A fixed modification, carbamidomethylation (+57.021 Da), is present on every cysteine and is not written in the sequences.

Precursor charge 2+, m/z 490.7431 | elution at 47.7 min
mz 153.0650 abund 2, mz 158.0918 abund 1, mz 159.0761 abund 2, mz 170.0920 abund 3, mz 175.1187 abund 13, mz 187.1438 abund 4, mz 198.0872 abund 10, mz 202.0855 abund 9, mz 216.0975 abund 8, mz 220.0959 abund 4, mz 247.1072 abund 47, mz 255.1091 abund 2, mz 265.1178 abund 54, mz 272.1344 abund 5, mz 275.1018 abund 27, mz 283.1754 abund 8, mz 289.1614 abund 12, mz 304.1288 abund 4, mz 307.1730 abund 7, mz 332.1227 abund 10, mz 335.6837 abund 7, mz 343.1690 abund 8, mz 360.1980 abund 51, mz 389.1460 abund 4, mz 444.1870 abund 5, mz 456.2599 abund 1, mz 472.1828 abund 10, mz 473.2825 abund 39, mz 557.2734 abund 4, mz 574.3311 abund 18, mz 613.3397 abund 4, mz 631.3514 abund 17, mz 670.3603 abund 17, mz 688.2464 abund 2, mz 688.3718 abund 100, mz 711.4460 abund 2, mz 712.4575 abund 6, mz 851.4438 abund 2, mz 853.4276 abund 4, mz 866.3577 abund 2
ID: EYGGTLANR
Match confidence: 99%
Formula: C41H65N13O15 | Theoretical neutral mass: 979.4723 Da | Precursor mass error: -0.7 ppm | Explained intensity: 78% | Bond coverage: 8 of 8 | From protein: succinate dehydrogenase (sdhA, A0A150WD54) | Protein positions: 139-147 | Organism: Bdellovibrio bacteriovorus
Interpreted peaks:
158.0918  y(1)-NH3
159.0761  int GT
175.1187  y(1)
198.0872  int GGT-H2O
216.0975  int GGT
265.1178  a(2)
272.1344  y(2)-NH3
275.1018  b(2)-H2O
289.1614  y(2)
307.1730  y(6)-H2O^2
332.1227  b(3)-H2O
335.6837  y(7)-H2O^2
343.1690  y(3)-NH3
360.1980  y(3)
389.1460  b(4)-H2O
456.2599  y(4)-NH3
473.2825  y(4)
574.3311  y(5)
613.3397  y(6)-H2O
631.3514  y(6)
670.3603  y(7)-H2O
688.3718  y(7)
851.4438  y(8)

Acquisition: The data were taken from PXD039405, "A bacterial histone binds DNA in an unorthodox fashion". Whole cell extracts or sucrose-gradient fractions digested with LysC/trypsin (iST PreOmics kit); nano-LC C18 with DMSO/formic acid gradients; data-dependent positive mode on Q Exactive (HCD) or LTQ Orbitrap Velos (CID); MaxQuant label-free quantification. Recorded for this sample: organism: Bdellovibrio bacteriovorus; material: cells; extract: whole cell extract; method: Q Exactive, HCD, 120 min gradient. Enzymatic digestion was performed using trypsin. The experiment used HCD for fragmentation.